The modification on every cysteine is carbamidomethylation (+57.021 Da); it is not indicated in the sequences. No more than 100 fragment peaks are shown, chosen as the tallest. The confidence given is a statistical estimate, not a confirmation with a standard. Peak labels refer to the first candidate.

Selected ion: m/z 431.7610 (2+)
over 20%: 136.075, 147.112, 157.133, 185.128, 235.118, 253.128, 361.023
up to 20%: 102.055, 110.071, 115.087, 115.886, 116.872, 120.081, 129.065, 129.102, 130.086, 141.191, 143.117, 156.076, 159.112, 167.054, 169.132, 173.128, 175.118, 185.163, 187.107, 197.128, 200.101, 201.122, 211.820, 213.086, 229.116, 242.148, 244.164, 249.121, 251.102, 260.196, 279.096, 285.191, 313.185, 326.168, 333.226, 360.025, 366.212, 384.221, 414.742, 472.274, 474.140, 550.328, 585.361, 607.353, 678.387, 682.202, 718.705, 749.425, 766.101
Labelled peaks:
- 156.076: y1
- 253.128: y2
- 366.212: y3
- 550.328: y5
- 607.353: y6
- 678.387: y7
- 749.425: y8
- 185.128: b2
- 313.185: b4
- 384.221: b5
- 235.118: y2-H2O
- 157.133: a2
- 285.191: a4
- 200.101: int(AAG)
- 242.148: int(GAL)
- 110.071: Imm-H
Candidates, best first:
1. IAAGALLPH (firm)
Mods: none
Chemical formula: C40H67N11O10
Mass error: +0.2 ppm
Matched intensity: 45%
Measured neutral mass: 861.507 Da
Termini: one end was not made by the enzyme
Stretches of unproven order: none

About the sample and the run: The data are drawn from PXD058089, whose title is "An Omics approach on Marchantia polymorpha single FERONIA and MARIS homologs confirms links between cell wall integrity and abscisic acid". Organism: Marchantia polymorpha. Recorded for this sample: run type: fraction series; material: thallus with rhizoids; pooled conditions: Tak-1, Tak-2, Mpfer-1, Mpmri-1; extract: strong cation exchange fractionation; fraction: SCX fraction 5. Cleaved with trypsin. Fragmentation by HCD; spectra measured on Q Exactive Plus.